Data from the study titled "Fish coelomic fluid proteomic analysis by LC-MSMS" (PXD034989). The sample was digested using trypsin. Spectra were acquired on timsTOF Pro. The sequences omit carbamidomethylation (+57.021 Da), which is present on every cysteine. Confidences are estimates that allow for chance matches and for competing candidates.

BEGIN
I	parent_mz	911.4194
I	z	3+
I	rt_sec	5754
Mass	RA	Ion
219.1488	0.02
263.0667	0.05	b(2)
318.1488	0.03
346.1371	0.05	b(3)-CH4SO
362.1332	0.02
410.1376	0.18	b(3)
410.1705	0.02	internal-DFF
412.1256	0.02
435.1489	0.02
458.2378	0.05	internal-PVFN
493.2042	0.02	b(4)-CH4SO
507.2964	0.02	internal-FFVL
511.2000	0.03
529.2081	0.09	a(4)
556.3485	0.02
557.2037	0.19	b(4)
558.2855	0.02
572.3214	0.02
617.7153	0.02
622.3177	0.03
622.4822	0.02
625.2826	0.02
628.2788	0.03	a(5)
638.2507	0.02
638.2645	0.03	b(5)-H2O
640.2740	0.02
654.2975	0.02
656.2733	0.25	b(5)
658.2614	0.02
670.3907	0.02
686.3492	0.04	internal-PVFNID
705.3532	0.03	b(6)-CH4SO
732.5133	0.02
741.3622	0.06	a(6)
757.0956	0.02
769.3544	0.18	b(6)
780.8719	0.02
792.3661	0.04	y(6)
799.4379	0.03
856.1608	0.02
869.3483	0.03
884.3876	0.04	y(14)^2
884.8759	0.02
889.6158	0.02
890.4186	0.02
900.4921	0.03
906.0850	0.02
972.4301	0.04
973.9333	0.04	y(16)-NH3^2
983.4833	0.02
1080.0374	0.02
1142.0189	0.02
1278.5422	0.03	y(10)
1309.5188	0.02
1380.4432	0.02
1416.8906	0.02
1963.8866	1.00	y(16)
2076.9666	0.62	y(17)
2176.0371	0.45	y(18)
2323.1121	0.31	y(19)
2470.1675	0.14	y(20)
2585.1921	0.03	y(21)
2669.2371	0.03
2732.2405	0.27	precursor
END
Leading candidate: M[Oxidation]DFFVLPVFNIDGYEHTWTNDR
Estimated confidence: 90%
Modifications: oxidation on M1
Molecular formula: C126H174N30O37S
Error: -0.5 ppm
Share of listed intensity explained: 84%
Bond coverage: 9 of 21
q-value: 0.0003
Protein: Carboxypeptidase B (cpb1, A0A6P6JB61)
Neutral mass: 2731.236 Da
Residues whose order the peaks leave open: P7-V8, F9-D12, G13-H16, T17-R22